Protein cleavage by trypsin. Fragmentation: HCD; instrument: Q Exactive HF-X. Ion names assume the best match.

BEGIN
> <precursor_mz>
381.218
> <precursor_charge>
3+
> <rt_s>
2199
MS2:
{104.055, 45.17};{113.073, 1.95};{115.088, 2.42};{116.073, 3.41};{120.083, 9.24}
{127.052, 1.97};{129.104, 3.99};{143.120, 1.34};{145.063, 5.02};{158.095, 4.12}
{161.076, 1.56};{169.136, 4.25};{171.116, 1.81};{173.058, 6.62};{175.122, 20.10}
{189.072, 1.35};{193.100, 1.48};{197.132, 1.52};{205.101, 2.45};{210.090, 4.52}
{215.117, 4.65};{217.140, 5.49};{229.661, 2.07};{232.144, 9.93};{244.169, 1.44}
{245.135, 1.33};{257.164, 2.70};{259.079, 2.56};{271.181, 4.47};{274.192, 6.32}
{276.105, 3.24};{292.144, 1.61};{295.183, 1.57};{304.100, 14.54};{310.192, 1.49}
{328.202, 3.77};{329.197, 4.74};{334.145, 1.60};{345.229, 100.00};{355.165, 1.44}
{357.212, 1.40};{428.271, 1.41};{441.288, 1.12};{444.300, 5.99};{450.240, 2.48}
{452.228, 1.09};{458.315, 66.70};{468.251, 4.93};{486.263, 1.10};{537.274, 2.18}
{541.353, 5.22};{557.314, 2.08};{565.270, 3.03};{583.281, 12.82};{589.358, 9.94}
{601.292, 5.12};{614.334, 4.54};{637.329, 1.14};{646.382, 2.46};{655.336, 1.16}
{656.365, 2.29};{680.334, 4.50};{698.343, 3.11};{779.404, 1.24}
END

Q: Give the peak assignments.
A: 175.12 -> y1; 232.14 -> y2; 345.23 -> y3; 444.30 -> y4; 541.35 -> y5; 271.18 -> y5++; 486.26 -> b4; 601.29 -> b5; 698.34 -> b6; 158.10 -> y1-NH3; 215.12 -> y2-NH3; 328.20 -> y3-NH3; 355.17 -> b3-H2O; 468.25 -> b4-H2O; 583.28 -> b5-H2O; 292.14 -> b5-H2O++; 680.33 -> b6-H2O; 779.40 -> b7-H2O; 143.12 -> int(IG-CO); 169.14 -> int(PV-CO); 171.12 -> int(IG); 197.13 -> int(PV)

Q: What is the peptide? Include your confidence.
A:
#1 EDKLDPVIGR | almost certain, 99%
Looks chimeric with: DGMIAVR [z=2] - 173.06 -> b2; 274.19 -> y2; 304.10 -> b3; 458.32 -> y4; 589.36 -> y5; 646.38 -> y6